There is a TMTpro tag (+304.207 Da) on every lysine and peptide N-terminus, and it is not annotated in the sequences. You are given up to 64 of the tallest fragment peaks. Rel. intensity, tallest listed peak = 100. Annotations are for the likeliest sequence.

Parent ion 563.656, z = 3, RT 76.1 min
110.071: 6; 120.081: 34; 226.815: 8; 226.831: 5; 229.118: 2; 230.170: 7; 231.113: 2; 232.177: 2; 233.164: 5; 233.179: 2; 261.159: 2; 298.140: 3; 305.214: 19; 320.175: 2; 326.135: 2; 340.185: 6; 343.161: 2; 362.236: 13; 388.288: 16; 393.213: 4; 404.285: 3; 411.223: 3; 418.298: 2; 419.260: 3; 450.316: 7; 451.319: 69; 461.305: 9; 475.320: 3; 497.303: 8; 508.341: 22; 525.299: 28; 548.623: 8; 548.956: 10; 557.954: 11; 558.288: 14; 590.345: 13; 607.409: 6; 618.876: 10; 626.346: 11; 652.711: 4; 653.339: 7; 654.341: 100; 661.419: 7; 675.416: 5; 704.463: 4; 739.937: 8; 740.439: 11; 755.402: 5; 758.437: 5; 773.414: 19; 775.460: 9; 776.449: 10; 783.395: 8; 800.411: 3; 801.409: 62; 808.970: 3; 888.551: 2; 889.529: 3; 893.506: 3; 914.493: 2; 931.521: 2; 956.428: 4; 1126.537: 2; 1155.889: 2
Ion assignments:
654.34,b3+
451.32,y1+
801.41,b4+
120.08,imm(F)
525.30,b2+
773.41,a4+
305.21,intact tag
362.24,b1+
626.35,a3+
775.46,y4+
783.40,b4-H2O+
497.30,a2+
661.42,y3+
758.44,y4-NH3+
233.16,int(FI-CO)
914.49,b5+
261.16,int(FI)
888.55,y5+
Candidate: GYEFIND[Dehydrated]IK [0.85]; or something unlisted [0.15]
Mods: dehydration on D7; Chemical formula: C67[13C]14H123N13[15N]4O21; Calculated mass: 1687.9431 Da; Bonds covered: 7 of 8; Measured neutral mass: 1687.946 Da; Residues the ladder does not order: D7-I8

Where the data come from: The proteins were cleaved with trypsin. The instrument in this experiment was Orbitrap Fusion Lumos.